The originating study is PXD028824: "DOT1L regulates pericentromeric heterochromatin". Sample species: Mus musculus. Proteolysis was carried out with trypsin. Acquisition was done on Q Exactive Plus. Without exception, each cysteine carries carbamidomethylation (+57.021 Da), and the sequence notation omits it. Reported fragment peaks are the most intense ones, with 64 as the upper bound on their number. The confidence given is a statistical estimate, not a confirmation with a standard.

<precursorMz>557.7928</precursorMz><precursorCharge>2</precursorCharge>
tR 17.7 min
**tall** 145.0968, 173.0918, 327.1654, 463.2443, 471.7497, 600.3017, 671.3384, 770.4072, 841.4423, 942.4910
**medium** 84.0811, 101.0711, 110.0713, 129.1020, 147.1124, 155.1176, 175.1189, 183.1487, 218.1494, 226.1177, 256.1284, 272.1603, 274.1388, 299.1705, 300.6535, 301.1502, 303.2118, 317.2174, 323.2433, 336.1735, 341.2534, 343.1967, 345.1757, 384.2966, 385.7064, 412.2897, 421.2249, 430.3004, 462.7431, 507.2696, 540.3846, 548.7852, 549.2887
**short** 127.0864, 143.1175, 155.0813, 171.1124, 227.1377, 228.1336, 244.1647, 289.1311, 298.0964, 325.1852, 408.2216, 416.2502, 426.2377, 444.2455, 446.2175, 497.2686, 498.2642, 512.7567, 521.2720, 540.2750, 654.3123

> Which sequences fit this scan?
TATAVAHCKR (very high)

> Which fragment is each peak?
175.1189 y(1) | 303.2118 y(2) | 463.2443 y(3) | 600.3017 y(4) | 671.3384 y(5) | 336.1735 y(5)^2+ | 770.4072 y(6) | 385.7064 y(6)^2+ | 841.4423 y(7) | 421.2249 y(7)^2+ | 942.4910 y(8) | 471.7497 y(8)^2+ | 507.2696 y(9)^2+ | 173.0918 b(2) | 274.1388 b(3) | 345.1757 b(4) | 444.2455 b(5) | 446.2175 y(3)-17 | 654.3123 y(5)-17 | 462.7431 y(8)-18^2+ | 498.2642 y(9)-18^2+ | 155.0813 b(2)-18 | 256.1284 b(3)-18 | 327.1654 b(4)-18 | 426.2377 b(5)-18 | 497.2686 b(6)-18 | 145.0968 a(2) | 416.2502 a(5) | 548.7852 p-18^2+ | 143.1175 internal AV-28 | 171.1124 internal AV | 272.1603 internal TAV | 289.1311 internal CK | 298.0964 internal HC | 343.1967 internal ATAV | 84.0811 imm(K-17) | 110.0713 imm(H) | 549.2887 p-18^2+ isotope